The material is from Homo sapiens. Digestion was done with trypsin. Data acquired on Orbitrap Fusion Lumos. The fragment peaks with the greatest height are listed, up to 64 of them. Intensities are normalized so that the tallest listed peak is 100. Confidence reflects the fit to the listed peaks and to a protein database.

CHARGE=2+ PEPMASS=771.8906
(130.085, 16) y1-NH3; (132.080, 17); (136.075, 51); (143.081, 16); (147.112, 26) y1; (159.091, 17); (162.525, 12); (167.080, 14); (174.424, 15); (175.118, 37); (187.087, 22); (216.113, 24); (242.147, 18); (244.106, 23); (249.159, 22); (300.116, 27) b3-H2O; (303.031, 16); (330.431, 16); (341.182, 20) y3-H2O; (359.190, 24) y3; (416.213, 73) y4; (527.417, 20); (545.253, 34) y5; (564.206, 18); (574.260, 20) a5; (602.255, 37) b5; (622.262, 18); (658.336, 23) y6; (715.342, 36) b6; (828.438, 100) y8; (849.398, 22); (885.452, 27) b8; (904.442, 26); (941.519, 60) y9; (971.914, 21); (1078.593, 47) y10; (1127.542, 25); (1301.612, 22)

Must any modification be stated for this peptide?
Modifications to report: none.

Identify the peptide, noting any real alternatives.
TSEFHLGLIEGPDK
Confidence: secure

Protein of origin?
Isoform 3 of Microtubule-associated protein 4 (MAP4, P27816-3), residues 126 to 139.